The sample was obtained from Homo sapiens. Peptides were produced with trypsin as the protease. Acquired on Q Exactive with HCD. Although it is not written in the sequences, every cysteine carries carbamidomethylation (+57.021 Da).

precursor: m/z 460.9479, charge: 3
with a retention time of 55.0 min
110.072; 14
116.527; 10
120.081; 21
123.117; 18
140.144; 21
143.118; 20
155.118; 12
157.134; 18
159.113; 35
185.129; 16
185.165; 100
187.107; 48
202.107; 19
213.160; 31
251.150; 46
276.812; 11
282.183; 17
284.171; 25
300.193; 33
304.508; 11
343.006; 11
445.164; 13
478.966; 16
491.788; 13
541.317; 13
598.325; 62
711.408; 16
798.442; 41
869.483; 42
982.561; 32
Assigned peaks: 110.07 immonium H, 157.13 int. LA-CO, 159.11 int. SV-CO, 185.13 int. LA, 185.17 a2, 187.11 int. SV, 213.16 b2, 282.18 b3-H2O, 284.17 y2, 300.19 b3, 491.79 y10^2, 541.32 y5, 598.33 y6, 711.41 y7, 798.44 y8, 869.48 y9, 982.56 y10
Proposed peptide: VLSVLASLGASVHK
Estimated confidence: near certain
PTMs: none | Error: +5.9 ppm | Intensity explained: 71% | Backbone bonds with an ion: 9 of 13 | From protein: Adenylosuccinate lyase (ADSL, P30566) | Location: 251-264